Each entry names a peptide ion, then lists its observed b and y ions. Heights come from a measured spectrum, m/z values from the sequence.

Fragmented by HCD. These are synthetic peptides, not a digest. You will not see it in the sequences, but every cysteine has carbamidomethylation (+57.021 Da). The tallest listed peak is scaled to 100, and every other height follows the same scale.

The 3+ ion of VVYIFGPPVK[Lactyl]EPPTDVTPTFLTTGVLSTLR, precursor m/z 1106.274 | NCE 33
175.119	41	y1
199.144	18	b2
288.203	8	y2
362.207	41	b3
389.251	8	y3
475.292	14	b4
476.283	19	y4
589.367	21	y5
688.435	7	y6
745.457	28	y7
846.504	27	y8
947.552	56	y9
1008.554	21	y19(2+)
1060.636	34	y10
1207.704	14	y11
1301.714	14	b11
1308.752	12	y12
1405.805	100	y13
1506.853	22	y14

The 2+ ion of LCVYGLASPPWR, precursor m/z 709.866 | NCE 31
175.119	45	y1
274.122	100	b2
361.198	4	y2
373.190	27	b3
458.251	18	y3
536.254	3	b4
555.304	53	y4
573.309	1	y10(2+)
642.336	32	y5
706.359	2	b6
713.373	42	y6
777.396	1	b7
826.457	15	y7
864.428	2	b8
883.478	64	y8
961.481	1	b9
1046.542	75	y9
1145.610	35	y10

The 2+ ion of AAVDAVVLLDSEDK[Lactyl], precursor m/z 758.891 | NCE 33
143.081	18	b2
242.150	4	b3
357.177	100	b4
428.214	63	b5
495.753	2	y8(2+)
527.282	10	b6
990.499	56	y8
1089.567	35	y9
1160.604	33	y10
1374.700	4	y12

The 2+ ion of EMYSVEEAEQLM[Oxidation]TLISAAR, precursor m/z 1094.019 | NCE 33
175.119	100	y1
261.090	39	b2
317.193	19	y3
404.225	73	y4
878.476	24	y8
1248.662	25	y11
1448.741	34	y13
1577.784	53	y14
1676.852	26	y15

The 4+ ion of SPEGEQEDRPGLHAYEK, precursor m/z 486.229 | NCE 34
147.113	79	y1
185.092	80	b2
276.155	40	y2
314.135	14	b3
324.161	51	y5(2+)
357.530	5	y9(3+)
371.156	4	b4
380.703	6	y6(2+)
395.872	24	y10(3+)
439.219	65	y3
457.740	19	y8(2+)
481.572	9	y12(3+)
500.199	4	b5
510.256	100	y4
535.791	33	y9(2+)
543.594	25	y14(3+)
586.608	4	y15(3+)
593.304	56	y10(2+)
618.959	19	y16(3+)
647.315	33	y5
657.826	87	y11(2+)
721.855	59	y12(2+)
786.376	23	y13(2+)
814.887	41	y14(2+)
879.408	18	y15(2+)
914.473	21	y8
1295.586	5	b12

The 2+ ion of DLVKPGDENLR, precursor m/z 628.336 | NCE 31
175.119	10	y1
229.118	58	b2
288.203	1	y2
328.187	7	b3
352.172	5	y6(2+)
400.698	7	y7(2+)
402.246	3	y3
456.282	1	b4
464.746	23	y8(2+)
531.289	10	y4
553.334	1	b5
570.822	3	y10(2+)
610.356	20	b6
646.315	1	y5
703.337	5	y6
725.383	1	b7
800.390	100	y7
854.425	1	b8
928.485	12	y8
1027.553	7	y9

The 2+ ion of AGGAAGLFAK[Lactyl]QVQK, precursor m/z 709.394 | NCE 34
129.066	11	b2
147.113	21	y1
186.087	60	b3
257.124	51	b4
275.171	16	y2
328.162	13	b5
374.240	26	y3
385.183	17	b6
460.764	4	y7(2+)
498.267	10	b7
502.298	26	y4
645.336	4	b8
702.414	37	y5
716.373	2	b9
773.452	59	y6
916.489	3	b10
920.520	100	y7
1033.604	25	y8
1090.625	72	y9
1161.663	33	y10
1289.721	2	y12